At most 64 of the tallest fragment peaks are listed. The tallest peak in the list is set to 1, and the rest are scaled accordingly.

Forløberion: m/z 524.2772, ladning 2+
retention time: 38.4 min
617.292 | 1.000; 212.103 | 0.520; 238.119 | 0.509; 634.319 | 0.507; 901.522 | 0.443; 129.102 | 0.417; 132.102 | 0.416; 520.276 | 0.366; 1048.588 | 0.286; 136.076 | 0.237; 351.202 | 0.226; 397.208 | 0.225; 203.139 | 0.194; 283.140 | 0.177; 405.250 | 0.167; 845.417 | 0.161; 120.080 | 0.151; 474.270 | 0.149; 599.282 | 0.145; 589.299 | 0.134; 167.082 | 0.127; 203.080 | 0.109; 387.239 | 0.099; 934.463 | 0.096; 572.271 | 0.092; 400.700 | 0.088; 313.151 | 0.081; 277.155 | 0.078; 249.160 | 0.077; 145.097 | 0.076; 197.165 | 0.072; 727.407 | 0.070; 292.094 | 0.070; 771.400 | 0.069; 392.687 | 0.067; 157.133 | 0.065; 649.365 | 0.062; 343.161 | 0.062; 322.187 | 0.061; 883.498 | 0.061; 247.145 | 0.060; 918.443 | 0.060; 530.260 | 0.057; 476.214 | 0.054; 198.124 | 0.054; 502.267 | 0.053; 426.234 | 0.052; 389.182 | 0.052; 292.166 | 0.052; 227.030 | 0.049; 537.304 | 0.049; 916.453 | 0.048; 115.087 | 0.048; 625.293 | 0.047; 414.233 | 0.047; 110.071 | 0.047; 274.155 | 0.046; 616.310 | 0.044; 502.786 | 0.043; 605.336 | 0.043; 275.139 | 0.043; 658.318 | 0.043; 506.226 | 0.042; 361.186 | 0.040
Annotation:
132.102: y1
203.139: y2
414.233: y4
292.166: b2
405.250: b3
520.276: b4
634.319: b5
845.417: b7
916.453: b8
397.208: y4-17
625.293: y6-18
274.155: b2-18
275.139: b2-17
387.239: b3-18
502.267: b4-18
616.310: b5-18
617.292: b5-17
212.103: internal NP
249.160: internal YL-28
277.155: internal YL
283.140: internal PNA
343.161: internal LDN
506.226: internal YLDN
136.076: imm(Y)
Plausible peptides:
- KYLDNPNAL [0.99]
PTMs: none; Monoisotopic mass: 1046.5397 Da; Mass error: +0.2 ppm; Explained intensity: 51%; Bond coverage: 6 of 8; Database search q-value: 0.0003; From protein: KN motif and ankyrin repeat domain-containing protein 2 (KANK2, Q63ZY3); Protein positions: 603-611; Neutral mass: 1046.540 Da; Stretches of unproven order: K1-Y2, P6-N7

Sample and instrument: The sample originates from Homo sapiens. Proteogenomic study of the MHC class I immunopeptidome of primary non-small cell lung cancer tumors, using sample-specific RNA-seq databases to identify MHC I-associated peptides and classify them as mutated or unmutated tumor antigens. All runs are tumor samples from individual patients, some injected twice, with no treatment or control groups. Recorded for this sample: material: lung tumor tissue; clinical group: non-small cell lung carcinoma; extract: MHC class I immunoprecipitation (W6/32), eluted peptides. The peptides went into the measurement without being digested by a protease. MS/MS acquired on orbitrap.